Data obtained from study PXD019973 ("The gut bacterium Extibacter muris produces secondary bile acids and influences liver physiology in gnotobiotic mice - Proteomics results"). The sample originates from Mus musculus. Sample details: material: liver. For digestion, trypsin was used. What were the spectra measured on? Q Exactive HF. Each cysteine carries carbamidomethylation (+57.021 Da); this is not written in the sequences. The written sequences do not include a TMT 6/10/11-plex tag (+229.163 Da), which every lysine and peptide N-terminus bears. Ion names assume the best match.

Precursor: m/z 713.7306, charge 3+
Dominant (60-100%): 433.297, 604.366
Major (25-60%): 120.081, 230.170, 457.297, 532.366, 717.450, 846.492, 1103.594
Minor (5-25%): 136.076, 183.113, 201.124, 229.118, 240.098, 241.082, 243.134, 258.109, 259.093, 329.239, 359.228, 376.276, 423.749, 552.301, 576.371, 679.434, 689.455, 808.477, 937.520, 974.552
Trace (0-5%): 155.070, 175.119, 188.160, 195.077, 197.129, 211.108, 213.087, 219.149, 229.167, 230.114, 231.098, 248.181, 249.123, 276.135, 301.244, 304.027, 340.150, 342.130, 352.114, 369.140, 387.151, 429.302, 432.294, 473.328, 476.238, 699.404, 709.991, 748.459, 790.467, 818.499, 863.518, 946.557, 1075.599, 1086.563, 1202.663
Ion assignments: y(1)+ (376.28), y(2)+ (433.30), y(3)+ (532.37), y(4)+ (679.43), y(5)+ (808.48), y(6)+ (937.52), b(1)+ (329.24), b(2)+ (457.30), b(3)+ (604.37), b(4)+ (717.45), b(5)+ (846.49), b(6)+ (974.55), b(7)+ (1103.59), b(8)+ (1202.66), y(5)-H2O+ (790.47), b(7)-NH3+ (1086.56), a(1)+ (301.24), a(2)+ (429.30), a(3)+ (576.37), a(4)+ (689.46), a(5)+ (818.50), a(6)+ (946.56), a(7)+ (1075.60), internal EV-CO (201.12), internal EV-H2O (211.11), internal EV (229.12), internal EQ-CO (230.11), internal EE-CO (231.10), internal EQ-H2O (240.10), internal EE-H2O (241.08), internal LE (243.13), internal EQ (258.11), internal EE (259.09), internal QF (276.14), internal EQE-H2O (369.14), internal EQE (387.15), imm(F) (120.08), tag ion (230.17)
Likeliest peptide: VQFLEQEVEEFVGK, 99%
Chemical formula: C93[13C]8H157N19[15N]2O29
Calculated monoisotopic mass: 2138.1665 Da
Precursor error: +1.6 ppm
Matched intensity: 88%
Bond coverage: 13 of 13
Source protein: BAG family molecular chaperone regulator 4 (Bag4, Q8CI61)
Residues: 390-403
Residues whose order the peaks leave open: none